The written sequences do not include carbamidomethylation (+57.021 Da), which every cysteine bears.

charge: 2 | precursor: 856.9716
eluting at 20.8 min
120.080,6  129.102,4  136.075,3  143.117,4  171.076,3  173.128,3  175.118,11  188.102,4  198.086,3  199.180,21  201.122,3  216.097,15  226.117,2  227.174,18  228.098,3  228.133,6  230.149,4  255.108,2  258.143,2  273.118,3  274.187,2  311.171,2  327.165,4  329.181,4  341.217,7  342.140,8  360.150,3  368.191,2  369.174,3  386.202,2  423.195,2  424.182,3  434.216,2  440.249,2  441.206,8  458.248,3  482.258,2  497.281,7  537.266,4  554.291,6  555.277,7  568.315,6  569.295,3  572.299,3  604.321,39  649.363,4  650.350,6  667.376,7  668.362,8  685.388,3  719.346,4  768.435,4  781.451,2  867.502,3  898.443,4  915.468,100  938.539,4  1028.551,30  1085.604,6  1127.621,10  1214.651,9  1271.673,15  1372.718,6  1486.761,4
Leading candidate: ILNTGSVIPVDGLCVR
Confidence: 0.99
Alternatives: n/a
Formula: C74H129N21O23S; Calculated monoisotopic mass: 1711.9291 Da; Error: -0.3 ppm; Backbone bonds with an ion: 12 of 15; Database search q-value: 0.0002; Observed mass: 1711.929 Da
Explained peaks: y1 175.12 | y2 274.19 | y3 434.22 | y5 604.32 | y6 719.35 | y8 915.47 | y9 1028.55 | y10 1127.62 | y11 1214.65 | y12 1271.67 | y13 1372.72 | y14 1486.76 | b2 227.17 | b3 341.22 | b7 685.39 | y8-NH3 898.44 | b5-NH3 482.26 | b6-NH3 569.30 | b7-H2O 667.38 | b7-NH3 668.36 | a2 199.18 | NT-CO internal 188.10 | NT-H2O internal 198.09 | NT internal 216.10 | LN internal 228.13 | NTG-H2O internal 255.11 | NTG internal 273.12 | LNT-H2O internal 311.17 | LNT internal 329.18 | NTGS internal 360.15 | PVDG internal 369.17 | LNTG internal 386.20

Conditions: Digestion: trypsin. The instrument was Q Exactive HF, and the fragmentation method was HCD.